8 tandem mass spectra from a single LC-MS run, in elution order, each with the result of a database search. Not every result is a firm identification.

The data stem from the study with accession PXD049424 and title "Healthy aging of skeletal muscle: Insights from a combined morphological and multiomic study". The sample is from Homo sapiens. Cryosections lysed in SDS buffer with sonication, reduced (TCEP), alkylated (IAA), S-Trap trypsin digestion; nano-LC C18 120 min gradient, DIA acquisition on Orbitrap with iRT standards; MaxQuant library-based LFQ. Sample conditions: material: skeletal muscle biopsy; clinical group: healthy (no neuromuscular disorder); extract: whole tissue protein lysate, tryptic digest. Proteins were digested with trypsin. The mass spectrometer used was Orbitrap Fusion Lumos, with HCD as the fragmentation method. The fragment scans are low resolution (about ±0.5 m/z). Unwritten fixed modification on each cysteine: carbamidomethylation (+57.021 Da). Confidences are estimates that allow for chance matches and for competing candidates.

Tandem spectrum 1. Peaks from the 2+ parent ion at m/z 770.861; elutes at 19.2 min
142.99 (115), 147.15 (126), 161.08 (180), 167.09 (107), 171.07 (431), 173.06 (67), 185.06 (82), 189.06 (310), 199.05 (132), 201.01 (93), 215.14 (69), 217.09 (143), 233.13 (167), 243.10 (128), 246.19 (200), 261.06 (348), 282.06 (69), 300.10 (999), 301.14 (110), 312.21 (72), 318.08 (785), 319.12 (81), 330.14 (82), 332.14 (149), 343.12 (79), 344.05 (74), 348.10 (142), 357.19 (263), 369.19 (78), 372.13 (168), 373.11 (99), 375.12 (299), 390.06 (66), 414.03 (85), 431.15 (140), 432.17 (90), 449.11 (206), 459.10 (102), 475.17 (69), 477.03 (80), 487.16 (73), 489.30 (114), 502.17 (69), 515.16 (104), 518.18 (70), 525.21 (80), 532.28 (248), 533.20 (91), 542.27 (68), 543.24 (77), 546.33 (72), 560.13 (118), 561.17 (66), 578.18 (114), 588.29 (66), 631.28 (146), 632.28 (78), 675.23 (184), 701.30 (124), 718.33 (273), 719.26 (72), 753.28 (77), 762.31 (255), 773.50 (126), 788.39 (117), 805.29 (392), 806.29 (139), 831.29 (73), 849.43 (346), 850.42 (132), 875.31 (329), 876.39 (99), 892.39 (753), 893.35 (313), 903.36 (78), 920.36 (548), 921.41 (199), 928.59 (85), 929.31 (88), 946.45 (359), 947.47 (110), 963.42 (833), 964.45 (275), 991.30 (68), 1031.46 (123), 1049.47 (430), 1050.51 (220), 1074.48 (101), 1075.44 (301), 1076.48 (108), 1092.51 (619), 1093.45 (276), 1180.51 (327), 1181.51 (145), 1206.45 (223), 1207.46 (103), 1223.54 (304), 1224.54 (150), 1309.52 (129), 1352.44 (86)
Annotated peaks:
y1	147.15
a2	161.08
b2-H2O	171.07
b2	189.06
y2	246.19
b3-H2O	300.10
b3	318.08
y3-H2O	357.19
y3	375.12
b4-H2O	431.15
b4	449.11
y4	532.28
y4 iso1	533.20
b5-H2O	560.13
b5	578.18
y5	631.28
y5 iso1	632.28
y6-NH3	701.30
y6	718.33
y6 iso1	719.26
y7-NH3	788.39
y7	805.29
y7 iso1	806.29
y8	892.39
y8 iso1	893.35
y9-NH3	946.45
y9-NH3 iso1	947.47
y9	963.42
y9 iso1	964.45
b10-H2O	991.30
y10-H2O	1074.48
y10-NH3	1075.44
y10-NH3 iso1	1076.48
y10	1092.51
y10 iso1	1093.45
y11	1223.54
y11 iso1	1224.54
y12	1352.44
Possible peptides: {"TSEMEASSSVR[Deamidated]EVK": "90%"}
Chemical formula: C61H105N17O27S | Calculated monoisotopic mass: 1539.7087 Da | Bonds covered: 12 of 13 | Species: Homo sapiens

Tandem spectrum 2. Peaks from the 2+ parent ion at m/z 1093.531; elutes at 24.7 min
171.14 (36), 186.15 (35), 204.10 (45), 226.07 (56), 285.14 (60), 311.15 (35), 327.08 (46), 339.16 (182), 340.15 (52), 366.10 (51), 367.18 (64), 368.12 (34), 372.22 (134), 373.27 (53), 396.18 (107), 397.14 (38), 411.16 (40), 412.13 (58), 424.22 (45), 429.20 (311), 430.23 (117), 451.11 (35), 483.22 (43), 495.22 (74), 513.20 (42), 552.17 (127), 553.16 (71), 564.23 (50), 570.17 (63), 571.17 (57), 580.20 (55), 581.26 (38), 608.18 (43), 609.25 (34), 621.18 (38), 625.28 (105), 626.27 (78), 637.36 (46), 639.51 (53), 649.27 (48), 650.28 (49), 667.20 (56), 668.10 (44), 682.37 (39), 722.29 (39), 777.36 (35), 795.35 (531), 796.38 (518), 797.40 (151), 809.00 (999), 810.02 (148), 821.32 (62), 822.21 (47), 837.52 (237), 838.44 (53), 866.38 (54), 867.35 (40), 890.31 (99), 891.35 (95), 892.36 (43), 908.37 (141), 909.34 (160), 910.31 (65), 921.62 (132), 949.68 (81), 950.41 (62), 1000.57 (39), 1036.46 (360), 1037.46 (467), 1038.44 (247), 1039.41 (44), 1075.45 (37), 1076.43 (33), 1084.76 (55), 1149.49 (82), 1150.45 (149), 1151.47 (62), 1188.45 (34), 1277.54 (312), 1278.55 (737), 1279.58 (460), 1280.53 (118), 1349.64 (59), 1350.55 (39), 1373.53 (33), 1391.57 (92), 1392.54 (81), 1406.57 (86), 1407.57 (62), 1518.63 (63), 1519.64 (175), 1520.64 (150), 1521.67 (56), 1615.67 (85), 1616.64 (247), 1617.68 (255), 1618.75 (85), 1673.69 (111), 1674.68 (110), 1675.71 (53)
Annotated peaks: none made
Possible peptides: unidentified

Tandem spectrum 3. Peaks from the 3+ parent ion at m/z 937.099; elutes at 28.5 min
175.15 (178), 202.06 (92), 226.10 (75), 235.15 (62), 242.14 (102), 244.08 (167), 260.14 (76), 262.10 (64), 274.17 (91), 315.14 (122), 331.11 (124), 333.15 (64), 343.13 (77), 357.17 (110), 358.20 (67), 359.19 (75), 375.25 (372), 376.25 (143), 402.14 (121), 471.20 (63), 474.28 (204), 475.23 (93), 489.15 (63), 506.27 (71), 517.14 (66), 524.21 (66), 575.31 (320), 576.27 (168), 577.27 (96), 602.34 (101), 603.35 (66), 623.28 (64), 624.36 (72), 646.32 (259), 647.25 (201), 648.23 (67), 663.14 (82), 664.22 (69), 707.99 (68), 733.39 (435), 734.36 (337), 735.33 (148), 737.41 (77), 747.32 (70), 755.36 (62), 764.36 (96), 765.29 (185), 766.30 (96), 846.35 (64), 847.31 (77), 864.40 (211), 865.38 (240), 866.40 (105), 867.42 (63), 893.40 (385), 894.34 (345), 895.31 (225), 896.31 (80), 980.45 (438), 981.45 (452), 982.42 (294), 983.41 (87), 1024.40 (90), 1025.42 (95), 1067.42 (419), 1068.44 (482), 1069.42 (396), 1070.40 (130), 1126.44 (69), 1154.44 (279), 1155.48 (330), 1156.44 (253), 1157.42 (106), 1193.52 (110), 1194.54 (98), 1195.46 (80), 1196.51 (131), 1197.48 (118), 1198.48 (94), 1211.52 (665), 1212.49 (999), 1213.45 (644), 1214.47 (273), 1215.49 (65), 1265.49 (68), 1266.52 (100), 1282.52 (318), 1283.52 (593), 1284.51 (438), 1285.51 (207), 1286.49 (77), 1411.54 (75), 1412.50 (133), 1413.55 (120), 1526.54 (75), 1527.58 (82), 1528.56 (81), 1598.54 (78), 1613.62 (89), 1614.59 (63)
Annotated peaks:
y1	175.15
b2	242.14
y2	274.17
b3	357.17
y3	375.25
y4	474.28
y5	575.31
b6	602.34
y6	646.32
y7	733.39
a7	737.41
b7-H2O	747.32
b7	765.29
b7 iso1	766.30
b8-H2O	846.35
b8-NH3	847.31
b8	864.40
y8	893.40
y9	980.45
b9	1024.40
y10	1067.42
y11 or y22²⁺	1154.44
y12-H2O	1193.52
b11	1196.51
b11 iso1	1197.48
y12	1211.52
b12-NH3	1266.52
y13	1282.52
b12	1283.52
b12 iso1	1284.51
y14	1411.54
b14	1526.54
b14 iso1	1527.58
Possible peptides: {"LKDSGTYVCTASNEAGSSSCSATVTVR with an M+1 precursor": "80%", "LKDSGTYVCTASN[Deamidated]EAGSSSCSATVTVR": "10%"}
The 1 Da shift has two readings: isotope or deamidation.
Species: Homo sapiens

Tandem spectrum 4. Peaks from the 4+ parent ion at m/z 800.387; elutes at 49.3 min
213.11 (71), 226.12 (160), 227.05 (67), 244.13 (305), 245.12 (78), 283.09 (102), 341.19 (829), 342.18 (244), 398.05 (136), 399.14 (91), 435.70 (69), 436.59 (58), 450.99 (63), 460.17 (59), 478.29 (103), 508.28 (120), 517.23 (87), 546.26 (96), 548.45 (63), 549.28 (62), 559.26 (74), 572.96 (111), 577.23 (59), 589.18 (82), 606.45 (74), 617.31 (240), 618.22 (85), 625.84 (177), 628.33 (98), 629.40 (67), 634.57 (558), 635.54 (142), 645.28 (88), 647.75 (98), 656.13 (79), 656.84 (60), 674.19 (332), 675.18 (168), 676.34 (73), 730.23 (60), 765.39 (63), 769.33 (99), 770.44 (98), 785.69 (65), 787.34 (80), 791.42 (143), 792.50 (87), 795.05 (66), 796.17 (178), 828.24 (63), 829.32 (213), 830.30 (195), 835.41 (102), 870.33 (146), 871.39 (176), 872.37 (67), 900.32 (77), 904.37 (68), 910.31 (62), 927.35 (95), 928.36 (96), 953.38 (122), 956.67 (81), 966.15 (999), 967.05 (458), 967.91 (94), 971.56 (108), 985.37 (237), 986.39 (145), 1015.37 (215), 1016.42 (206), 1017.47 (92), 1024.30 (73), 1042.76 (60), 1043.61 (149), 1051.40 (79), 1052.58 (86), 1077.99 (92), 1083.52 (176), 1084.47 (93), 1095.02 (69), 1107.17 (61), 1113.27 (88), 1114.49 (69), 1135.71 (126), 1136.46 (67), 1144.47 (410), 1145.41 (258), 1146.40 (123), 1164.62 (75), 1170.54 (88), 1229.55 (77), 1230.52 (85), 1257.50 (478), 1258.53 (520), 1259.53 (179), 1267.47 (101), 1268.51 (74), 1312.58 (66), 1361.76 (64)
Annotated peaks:
y2-H2O	226.12
y2	244.13
y3	341.19
y7²⁺	435.70
y4-H2O	460.17
y4	478.29
b9²⁺	508.28
b4	546.26
b10²⁺ or y15³⁺	572.96
b5	617.31
b5 iso1	618.22
y11²⁺	634.57
y17³⁺	647.75
y13²⁺	765.39
y6	769.33
b7	829.32
b15²⁺	835.41
y7	870.33
b8	900.32
b25³⁺	953.38
b17²⁺	966.15
y8	985.37
y8 iso1	986.39
b9	1015.37
b20²⁺	1107.17
b10	1144.47
b10 iso1	1145.41
b21²⁺	1164.62
y10	1170.54
a11	1229.55
b11	1257.50
y11	1267.47
y11 iso1	1268.51
Possible peptides: {"FRLEAPDADELPKGEFDPGQDTYQHPPK with an M+1 precursor": "90%"}
Chemical formula: C143H209N37O47 | Calculated monoisotopic mass: 3196.5102 Da | Bonds covered: 16 of 27 | Species: Homo sapiens

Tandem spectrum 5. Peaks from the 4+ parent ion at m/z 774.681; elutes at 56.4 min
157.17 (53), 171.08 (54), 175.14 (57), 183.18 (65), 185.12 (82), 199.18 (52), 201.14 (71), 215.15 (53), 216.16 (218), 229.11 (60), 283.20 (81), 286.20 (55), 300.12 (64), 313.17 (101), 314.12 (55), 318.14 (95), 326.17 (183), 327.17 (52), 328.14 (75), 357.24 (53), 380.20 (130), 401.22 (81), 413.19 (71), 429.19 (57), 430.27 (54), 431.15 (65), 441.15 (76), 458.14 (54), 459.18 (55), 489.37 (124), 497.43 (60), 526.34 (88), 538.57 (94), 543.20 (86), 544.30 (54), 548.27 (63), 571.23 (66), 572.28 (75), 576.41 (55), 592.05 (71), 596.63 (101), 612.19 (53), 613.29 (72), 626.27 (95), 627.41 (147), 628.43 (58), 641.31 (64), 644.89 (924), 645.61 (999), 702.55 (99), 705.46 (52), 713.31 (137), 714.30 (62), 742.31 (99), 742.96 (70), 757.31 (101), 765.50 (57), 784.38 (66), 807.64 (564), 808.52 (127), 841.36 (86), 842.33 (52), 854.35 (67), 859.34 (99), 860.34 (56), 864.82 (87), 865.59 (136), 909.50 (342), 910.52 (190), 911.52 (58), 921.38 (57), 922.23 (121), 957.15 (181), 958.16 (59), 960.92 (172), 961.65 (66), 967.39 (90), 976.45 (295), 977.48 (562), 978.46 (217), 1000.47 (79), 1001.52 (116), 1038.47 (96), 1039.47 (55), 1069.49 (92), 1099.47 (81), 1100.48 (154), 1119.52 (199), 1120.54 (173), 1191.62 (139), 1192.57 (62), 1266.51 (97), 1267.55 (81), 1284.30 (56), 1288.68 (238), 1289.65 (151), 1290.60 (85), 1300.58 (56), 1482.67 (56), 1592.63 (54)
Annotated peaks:
y1	175.14
b2	216.16
b3 or b6²⁺	313.17
y15³⁺	538.57
b12²⁺	627.41
y12²⁺	644.89
y13²⁺	702.55
y6	713.31
y6 iso1	714.30
y15²⁺	807.64
b8	841.36
b8 iso1	842.33
y16²⁺ or b25³⁺	864.82
y8	909.50
y8 iso1	910.52
y18²⁺	957.15
b19²⁺	1001.52
b10	1069.49
y11	1191.62
y11 iso1	1192.57
y24²⁺	1284.30
y12	1288.68
y12 iso1	1289.65
Possible peptides: {"SKPSKPSEPMLALDPIDPPGKPVPLNITR with an M+1 precursor": "85%"}
Chemical formula: C139H232N36O41S | Calculated monoisotopic mass: 3093.6896 Da | Bonds covered: 14 of 28 | Species: Homo sapiens

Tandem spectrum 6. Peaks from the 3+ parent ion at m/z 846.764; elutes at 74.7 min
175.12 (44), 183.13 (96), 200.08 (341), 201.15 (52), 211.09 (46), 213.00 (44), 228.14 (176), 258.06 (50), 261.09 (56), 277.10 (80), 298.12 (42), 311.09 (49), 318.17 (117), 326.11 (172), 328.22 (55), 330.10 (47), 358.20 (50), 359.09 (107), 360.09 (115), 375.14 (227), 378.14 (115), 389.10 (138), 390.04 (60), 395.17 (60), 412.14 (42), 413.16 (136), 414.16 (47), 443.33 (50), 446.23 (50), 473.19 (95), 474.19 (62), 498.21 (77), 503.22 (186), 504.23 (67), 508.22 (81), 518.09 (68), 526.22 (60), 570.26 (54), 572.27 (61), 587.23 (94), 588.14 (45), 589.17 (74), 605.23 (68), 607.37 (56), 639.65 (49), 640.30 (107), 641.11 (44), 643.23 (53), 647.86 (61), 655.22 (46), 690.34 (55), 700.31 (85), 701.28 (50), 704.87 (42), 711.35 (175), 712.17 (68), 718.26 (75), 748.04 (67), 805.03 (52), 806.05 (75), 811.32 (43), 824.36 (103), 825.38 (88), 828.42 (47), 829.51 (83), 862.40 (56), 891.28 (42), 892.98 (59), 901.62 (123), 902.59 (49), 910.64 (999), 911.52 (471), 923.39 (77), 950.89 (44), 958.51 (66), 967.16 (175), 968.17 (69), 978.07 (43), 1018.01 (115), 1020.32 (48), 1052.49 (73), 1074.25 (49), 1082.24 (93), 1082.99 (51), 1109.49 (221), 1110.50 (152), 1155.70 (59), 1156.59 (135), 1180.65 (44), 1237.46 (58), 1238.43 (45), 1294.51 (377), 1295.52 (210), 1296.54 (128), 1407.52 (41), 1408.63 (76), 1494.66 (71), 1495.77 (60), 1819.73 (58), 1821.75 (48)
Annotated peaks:
y1	175.12
a2	200.08
b2-NH3	211.09
b2	228.14
b3-NH3	358.20
y3	359.09
b3	375.14
y4	446.23
y5	503.22
b5-H2O	587.23
b5	605.23
y6	640.30
y6 iso1	641.11
a6	690.34
b6-H2O	700.31
y14²⁺	704.87
y7	711.35
y7 iso1	712.17
b6	718.26
y16²⁺	806.05
y8	824.36
y17²⁺	862.40
y18²⁺	910.64
y9	923.39
y20²⁺	1018.01
y10	1052.49
b21-NH3²⁺ or y21²⁺	1082.24
y11	1109.49
y11 iso1	1110.50
y14	1408.63
Possible peptides: {"NLFETLPLDSIGQ[Deamidated]GEVLAHGSPSR": "70%", "NLFETLPLDSIGQGEVLAHGSPSR with an M+1 precursor": "10%"}
The 1 Da shift has two readings: isotope or deamidation.
Species: Homo sapiens

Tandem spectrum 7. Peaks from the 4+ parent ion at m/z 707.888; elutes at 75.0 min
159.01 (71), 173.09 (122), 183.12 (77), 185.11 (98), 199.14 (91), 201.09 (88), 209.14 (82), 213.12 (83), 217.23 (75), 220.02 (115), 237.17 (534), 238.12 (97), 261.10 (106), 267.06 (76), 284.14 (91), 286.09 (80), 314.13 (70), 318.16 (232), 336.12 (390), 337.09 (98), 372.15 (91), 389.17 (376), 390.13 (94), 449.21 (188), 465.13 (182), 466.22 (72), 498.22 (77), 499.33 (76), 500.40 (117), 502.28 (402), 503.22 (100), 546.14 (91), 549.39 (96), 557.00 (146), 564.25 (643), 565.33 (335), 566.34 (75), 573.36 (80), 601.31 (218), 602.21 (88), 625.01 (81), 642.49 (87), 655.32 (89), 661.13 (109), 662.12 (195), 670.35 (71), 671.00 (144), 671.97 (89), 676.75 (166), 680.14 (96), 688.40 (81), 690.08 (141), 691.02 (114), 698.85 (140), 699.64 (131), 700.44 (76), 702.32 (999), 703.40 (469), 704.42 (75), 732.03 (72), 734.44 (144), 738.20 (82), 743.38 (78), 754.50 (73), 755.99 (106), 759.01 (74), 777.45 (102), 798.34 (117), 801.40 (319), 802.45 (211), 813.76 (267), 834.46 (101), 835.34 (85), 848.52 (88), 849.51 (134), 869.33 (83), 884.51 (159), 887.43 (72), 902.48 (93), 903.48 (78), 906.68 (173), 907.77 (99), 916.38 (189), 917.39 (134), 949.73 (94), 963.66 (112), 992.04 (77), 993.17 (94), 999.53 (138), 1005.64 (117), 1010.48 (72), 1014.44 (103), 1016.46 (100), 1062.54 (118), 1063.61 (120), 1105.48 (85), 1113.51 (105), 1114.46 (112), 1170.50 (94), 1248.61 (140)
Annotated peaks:
a2	209.14
b2	237.17
y2	261.10
y3	318.16
b3	336.12
y4-NH3	372.15
y4	389.17
y4 iso1	390.13
b4	449.21
b9²⁺	500.40
y5	502.28
y5 iso1	503.22
b10²⁺	557.00
b5	564.25
y6	601.31
y6 iso1	602.21
y7	702.32
y7 iso1	703.40
b14²⁺ or y22³⁺	755.99
y8	801.40
y9-H2O	884.51
y9	902.48
b9	999.53
b19-H2O²⁺	1005.64
b19²⁺	1014.44
b21²⁺ or y11-H2O	1114.46
Possible peptides: {"VHVIDPPKIILDGLDADN[Deamidated]TVTVIAGNK": "25%", "VHVIDPPKIILDGLDADNTVTVIAGNK with an M+1 precursor": "10%"}
The 1 Da shift has two readings: isotope or deamidation.

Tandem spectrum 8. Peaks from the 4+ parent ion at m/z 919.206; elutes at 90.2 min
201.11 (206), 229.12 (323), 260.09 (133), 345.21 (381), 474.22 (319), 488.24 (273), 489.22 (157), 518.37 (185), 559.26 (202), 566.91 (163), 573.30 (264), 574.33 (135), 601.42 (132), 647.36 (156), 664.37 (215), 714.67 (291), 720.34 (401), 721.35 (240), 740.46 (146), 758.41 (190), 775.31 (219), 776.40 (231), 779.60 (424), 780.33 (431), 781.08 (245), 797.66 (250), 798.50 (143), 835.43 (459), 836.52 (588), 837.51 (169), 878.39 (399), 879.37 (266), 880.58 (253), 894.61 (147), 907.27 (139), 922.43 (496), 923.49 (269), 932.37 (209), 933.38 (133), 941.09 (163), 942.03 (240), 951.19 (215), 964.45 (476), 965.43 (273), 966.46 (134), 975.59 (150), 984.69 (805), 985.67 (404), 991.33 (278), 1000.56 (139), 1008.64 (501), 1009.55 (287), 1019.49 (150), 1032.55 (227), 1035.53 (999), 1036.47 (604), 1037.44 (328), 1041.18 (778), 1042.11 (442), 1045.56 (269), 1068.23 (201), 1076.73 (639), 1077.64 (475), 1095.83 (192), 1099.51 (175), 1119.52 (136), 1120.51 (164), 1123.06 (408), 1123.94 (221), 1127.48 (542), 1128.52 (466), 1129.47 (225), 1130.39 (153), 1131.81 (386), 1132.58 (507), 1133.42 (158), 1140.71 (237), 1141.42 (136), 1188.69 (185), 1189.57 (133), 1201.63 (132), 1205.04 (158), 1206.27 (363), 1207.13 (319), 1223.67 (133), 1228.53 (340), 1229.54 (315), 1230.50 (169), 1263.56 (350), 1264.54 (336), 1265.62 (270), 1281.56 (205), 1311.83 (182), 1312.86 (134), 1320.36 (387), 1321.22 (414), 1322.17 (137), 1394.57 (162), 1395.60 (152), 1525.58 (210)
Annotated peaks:
y3	345.21
y4	474.22
b4 or b8²⁺	518.37
b9²⁺	566.91
y5	573.30
y5 iso1	574.33
b5	647.36
y6	720.34
y6 iso1	721.35
b6	775.31
b13²⁺	797.66
y7	835.43
b7	922.43
b7 iso1	923.49
y16²⁺	941.09
y8	964.45
y8 iso1	965.43
y17-H2O²⁺	975.59
y17²⁺	984.69
b8	1035.53
b8 iso1	1036.47
y18²⁺	1041.18
y19²⁺	1076.73
y9	1127.48
y9 iso1	1128.52
b9	1132.58
b9 iso1	1133.42
y20²⁺	1140.71
y21²⁺	1206.27
b21²⁺	1223.67
y10	1228.53
y10 iso1	1229.54
b10	1263.56
b10 iso1	1264.54
y11-H2O	1281.56
y23²⁺	1320.36
b11	1394.57
b11 iso1	1395.60
Possible peptides: {"KIEFEQFLPMMQAISNNKD[Dehydrated]QATYEDFVEGLR": "75%", "KIEFEQFLPMMQAIS[Dehydrated]NNKDQATYEDFVEGLR": "5%"}
Same sequence; the site is what is uncertain.
Species: Homo sapiens